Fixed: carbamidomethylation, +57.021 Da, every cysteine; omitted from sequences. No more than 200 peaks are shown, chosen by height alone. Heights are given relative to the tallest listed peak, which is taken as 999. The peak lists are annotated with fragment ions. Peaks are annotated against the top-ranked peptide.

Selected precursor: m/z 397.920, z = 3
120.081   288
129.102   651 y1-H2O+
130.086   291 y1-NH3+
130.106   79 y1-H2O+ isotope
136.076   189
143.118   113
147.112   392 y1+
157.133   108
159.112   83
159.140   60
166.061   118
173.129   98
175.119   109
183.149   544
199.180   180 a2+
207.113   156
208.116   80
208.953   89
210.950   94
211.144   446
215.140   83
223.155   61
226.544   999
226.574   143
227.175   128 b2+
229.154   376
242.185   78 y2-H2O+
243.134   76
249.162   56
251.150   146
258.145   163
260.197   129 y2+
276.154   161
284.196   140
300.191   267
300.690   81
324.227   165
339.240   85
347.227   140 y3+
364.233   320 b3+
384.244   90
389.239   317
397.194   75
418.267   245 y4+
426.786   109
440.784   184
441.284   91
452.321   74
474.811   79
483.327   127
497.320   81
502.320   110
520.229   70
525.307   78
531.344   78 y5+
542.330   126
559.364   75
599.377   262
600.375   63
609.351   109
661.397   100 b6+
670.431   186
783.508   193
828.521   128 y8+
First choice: LIHPSLLASIK, 0.99
Calculated mass: 1190.7387 Da
Share of listed intensity explained: 27%
Backbone bonds with an ion: 7 of 10
From protein: DUF4416 domain-containing protein (CBS1_05775, A0ABX5QS15)
Residues: 73-83
Residues whose order the peaks leave open: P4-L6

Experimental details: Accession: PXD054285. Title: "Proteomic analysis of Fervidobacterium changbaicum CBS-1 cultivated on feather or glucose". The sample material stems from Fervidobacterium changbaicum. Protein digestion was performed with trypsin. The spectra were recorded on Orbitrap Exploris 480.